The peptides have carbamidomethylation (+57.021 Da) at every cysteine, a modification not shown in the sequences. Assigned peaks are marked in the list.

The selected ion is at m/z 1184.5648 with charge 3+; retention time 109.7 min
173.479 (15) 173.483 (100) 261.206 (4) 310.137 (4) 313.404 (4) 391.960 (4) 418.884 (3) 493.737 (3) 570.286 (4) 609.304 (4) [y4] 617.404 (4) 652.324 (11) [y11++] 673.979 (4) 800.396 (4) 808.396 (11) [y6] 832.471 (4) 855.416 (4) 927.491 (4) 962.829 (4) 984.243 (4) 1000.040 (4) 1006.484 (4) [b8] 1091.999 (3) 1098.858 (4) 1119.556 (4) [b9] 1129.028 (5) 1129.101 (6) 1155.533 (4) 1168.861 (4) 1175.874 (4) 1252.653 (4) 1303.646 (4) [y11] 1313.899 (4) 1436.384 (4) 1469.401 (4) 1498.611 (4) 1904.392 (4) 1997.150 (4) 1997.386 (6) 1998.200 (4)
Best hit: VYETLRDELLNDDCLSPAGSPQAQAAQEWFK, 0.60
Measured neutral mass: 3550.673 Da

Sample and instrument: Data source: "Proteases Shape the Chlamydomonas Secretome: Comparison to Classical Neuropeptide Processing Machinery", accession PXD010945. Source organism: Chlamydomonas reinhardtii. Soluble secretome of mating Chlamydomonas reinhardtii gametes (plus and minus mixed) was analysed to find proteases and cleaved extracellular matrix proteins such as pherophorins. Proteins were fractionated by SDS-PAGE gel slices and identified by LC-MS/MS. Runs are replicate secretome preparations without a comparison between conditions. Recorded for this sample: material: soluble secretome of mating gametes; extract: SDS-PAGE gel slice, tryptic digest. Proteolytic enzyme: trypsin. The instrument was Orbitrap Fusion, and the fragmentation method was HCD.